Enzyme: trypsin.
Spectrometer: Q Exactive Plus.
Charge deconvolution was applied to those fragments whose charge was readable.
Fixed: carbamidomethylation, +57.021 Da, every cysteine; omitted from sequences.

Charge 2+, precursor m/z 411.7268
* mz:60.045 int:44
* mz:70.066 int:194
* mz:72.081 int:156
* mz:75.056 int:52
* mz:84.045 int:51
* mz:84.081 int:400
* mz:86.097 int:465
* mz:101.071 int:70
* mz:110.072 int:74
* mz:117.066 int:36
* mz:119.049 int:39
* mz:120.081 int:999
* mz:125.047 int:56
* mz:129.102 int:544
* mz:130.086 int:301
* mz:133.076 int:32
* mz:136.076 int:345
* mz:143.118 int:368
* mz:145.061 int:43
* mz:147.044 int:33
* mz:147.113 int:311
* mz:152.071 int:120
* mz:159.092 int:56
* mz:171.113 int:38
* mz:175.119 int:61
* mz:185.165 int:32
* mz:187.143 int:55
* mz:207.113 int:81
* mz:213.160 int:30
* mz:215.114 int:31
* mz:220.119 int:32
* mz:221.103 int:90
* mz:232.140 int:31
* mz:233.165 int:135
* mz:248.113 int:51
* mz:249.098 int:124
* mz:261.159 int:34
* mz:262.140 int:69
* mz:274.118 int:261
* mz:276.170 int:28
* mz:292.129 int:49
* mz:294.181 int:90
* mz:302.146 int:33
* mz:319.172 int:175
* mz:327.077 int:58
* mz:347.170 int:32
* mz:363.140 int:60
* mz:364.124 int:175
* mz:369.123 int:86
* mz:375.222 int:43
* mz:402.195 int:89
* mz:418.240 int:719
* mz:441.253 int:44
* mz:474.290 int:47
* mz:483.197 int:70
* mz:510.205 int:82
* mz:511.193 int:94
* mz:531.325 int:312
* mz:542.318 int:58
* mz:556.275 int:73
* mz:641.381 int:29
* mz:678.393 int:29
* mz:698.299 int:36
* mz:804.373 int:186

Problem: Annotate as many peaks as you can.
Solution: y1 (175.119), y2 (232.140), y3 (319.172), y4 (418.240), y5 (531.325), y6 (678.393), b2 (145.061), b3 (292.129), y2-NH3 (215.114), y3-NH3 (302.146), b3-H2O (274.118), a2 (117.066), Imm-S (60.045), Imm-V (72.081), Imm-L/I (86.097), Imm-F (120.081)

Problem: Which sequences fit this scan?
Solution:
* GSFIVSGR: 99%

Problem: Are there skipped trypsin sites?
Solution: No missed cleavages.

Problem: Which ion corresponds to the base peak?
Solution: That's Imm-F at m/z 120.081, in other words the immonium ion of phenylalanine.

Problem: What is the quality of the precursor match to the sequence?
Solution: Theoretical m/z = 411.7271, thus error = -0.6 ppm.